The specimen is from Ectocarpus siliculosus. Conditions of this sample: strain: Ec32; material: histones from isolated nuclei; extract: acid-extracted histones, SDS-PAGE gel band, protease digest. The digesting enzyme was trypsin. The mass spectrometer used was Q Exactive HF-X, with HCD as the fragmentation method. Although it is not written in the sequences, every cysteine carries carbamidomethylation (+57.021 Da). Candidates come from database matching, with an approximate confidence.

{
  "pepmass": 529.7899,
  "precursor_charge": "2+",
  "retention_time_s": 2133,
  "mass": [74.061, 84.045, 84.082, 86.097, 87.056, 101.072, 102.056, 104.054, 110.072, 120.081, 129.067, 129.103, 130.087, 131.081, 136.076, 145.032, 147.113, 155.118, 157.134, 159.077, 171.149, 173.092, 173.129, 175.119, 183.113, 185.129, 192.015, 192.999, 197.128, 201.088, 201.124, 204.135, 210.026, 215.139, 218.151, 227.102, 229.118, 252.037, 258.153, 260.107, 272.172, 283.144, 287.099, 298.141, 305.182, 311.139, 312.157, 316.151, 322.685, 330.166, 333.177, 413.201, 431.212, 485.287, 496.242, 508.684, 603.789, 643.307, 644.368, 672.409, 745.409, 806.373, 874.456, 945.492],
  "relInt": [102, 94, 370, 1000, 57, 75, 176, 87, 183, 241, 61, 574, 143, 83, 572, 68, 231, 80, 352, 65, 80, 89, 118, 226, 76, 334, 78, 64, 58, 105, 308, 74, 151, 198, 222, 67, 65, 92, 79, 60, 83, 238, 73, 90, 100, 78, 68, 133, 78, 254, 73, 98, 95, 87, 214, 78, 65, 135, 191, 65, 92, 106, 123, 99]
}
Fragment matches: 147.113 [y1], 204.135 [y2], 305.182 [y3], 644.368 [y6], 322.685 [y6++], 745.409 [y7], 874.456 [y8], 945.492 [y9], 185.129 [b2], 129.103 [y1-H2O], 130.087 [y1-NH3], 157.134 [a2], 74.061 [imm. T], 84.045 [imm. E-H2O], 84.082 [imm. K-NH3], 86.097 [imm. L/I], 102.056 [imm. E]
Best match: IAETPEITGK
Est. probability: 99%
Runners-up: none close
Chemical formula: C46H79N11O17
Bond coverage: 7 of 9
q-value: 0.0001
Taxon: Ectocarpus siliculosus
Order not shown by the fragments: P5-I7